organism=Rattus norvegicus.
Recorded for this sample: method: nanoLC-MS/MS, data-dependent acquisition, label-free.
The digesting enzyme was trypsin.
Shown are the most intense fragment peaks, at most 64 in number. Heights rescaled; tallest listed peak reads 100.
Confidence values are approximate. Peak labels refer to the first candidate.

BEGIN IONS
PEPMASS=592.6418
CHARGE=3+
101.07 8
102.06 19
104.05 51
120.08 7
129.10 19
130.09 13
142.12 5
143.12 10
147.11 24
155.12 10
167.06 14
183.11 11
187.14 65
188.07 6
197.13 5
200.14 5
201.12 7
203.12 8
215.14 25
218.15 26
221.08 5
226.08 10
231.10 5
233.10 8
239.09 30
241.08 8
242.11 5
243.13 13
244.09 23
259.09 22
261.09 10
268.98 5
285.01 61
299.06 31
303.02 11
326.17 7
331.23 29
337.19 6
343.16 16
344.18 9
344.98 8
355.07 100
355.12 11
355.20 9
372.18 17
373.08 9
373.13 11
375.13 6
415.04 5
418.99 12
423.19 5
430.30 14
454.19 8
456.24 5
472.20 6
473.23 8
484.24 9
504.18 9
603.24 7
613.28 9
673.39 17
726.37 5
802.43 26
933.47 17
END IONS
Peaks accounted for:
147.11	y1
218.15	y2
331.23	y3
430.30	y4
673.39	y6
802.43	y7
933.47	y8
215.14	b2
344.18	b3
473.23	b4
129.10	y1-H2O
130.09	y1-NH3
200.14	y2-H2O
201.12	y2-NH3
197.13	b2-H2O
326.17	b3-H2O
726.37	b7-H2O
187.14	a2
343.16	internal NEV
355.12	internal ENE-H2O
372.18	internal LEE
373.13	internal ENE
375.13	internal MEN
456.24	internal NEVL
472.20	internal ENEV
504.18	internal MENE
102.06	E immonium
104.05	M immonium
Assignment: TLEELSAVMENEVLAK, 0.99
PTMs: none
Formula: C76H130N18O28S
Bonds covered: 10 of 15
Organism: Rattus norvegicus